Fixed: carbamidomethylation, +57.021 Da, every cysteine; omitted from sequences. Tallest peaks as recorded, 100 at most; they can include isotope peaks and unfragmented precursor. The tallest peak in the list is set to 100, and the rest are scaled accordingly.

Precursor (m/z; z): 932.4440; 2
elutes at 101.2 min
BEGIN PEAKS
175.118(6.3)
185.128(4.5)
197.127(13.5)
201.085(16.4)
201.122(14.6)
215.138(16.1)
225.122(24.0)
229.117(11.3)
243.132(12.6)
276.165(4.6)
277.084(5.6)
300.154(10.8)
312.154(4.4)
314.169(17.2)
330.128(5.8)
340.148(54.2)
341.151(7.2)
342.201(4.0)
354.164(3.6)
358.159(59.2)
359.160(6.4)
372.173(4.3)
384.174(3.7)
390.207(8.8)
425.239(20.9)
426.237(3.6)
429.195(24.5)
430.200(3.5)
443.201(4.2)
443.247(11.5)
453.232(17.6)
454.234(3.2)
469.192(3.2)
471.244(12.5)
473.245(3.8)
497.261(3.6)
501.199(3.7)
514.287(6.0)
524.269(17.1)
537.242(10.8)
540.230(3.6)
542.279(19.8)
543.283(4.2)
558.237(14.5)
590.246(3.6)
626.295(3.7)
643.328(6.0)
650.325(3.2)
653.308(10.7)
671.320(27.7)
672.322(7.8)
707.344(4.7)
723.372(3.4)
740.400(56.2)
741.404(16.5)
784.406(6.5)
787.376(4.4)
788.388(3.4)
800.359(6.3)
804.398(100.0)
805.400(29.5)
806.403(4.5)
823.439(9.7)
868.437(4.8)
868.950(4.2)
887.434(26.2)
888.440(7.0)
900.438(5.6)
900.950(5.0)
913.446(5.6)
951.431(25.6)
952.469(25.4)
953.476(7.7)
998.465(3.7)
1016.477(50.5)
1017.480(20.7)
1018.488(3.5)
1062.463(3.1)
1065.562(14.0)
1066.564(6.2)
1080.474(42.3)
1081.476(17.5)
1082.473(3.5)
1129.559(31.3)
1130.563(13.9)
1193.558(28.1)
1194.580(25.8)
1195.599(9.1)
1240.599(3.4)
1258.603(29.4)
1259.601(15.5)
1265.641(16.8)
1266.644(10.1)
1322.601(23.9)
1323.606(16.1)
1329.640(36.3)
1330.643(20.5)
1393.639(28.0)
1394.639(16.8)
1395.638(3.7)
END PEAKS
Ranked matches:
#1 ELELAEVEM(ox)PGLMACR - 55%
Precursor neutral mass: 1862.873 Da
Peaks accounted for: 175.118 -> y(1), 215.138 -> a(2), 225.122 -> b(2)-H2O, 243.132 -> b(2), 300.154 -> int(AEV), 314.169 -> int(ELA), 354.164 -> b(3)-H2O, 372.173 -> b(3), 650.325 -> y(5), 707.344 -> y(6), 784.406 -> b(7), 787.376 -> y(7)-NH3, 804.398 -> y(7), 805.400 -> y(7) isotope, 806.403 -> y(7) 2nd isotope, 900.438 -> parent-CH4SO++, 913.446 -> b(8), 951.431 -> y(8), 1062.463 -> y(9)-H2O, 1080.474 -> y(9), 1081.476 -> y(9) isotope, 1082.473 -> y(9) 2nd isotope

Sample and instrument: Peptides were generated by digestion with trypsin. The instrument in this experiment was Q Exactive.